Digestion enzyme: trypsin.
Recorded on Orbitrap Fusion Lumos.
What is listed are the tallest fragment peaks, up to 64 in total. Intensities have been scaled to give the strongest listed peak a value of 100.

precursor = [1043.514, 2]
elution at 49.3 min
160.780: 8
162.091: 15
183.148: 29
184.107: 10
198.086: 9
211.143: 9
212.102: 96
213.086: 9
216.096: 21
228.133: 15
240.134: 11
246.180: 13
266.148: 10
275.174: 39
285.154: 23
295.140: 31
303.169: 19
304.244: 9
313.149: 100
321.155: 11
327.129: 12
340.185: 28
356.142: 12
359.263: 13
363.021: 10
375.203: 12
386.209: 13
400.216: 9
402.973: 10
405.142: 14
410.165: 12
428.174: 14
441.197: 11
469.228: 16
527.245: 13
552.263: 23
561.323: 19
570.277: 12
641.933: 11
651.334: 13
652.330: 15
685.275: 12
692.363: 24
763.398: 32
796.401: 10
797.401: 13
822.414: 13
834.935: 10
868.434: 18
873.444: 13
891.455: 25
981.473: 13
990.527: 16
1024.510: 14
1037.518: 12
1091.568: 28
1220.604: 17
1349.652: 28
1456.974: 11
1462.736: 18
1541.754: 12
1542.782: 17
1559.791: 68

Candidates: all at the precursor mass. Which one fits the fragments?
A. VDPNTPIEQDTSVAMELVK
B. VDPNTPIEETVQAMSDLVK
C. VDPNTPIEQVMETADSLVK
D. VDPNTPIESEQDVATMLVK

It is B, VDPNTPIEETVQAMSDLVK. Matched b and y ions by option: 7 for A, 13 for B, 8 for C and 7 for D.

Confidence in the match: confident, 99%
What each peak is: 246.180 y2, 295.140 PNT-H2O internal, 313.149 PNT internal, 327.129 DPN internal, 340.185 PIE internal, 359.263 y3, 400.216 TVQA internal, 405.142 AMSD internal, 428.174 DPNT internal, 469.228 PIEE internal, 527.245 b5, 561.323 y5, 570.277 PIEET internal, 652.330 PNTPIE internal, 692.363 y6, 763.398 y7, 822.414 y15-NH3^2, 873.444 y8-H2O, 891.455 y8, 990.527 y9, 1091.568 y10, 1220.604 y11, 1349.652 y12, 1462.736 y13, 1542.782 y14-NH3, 1559.791 y14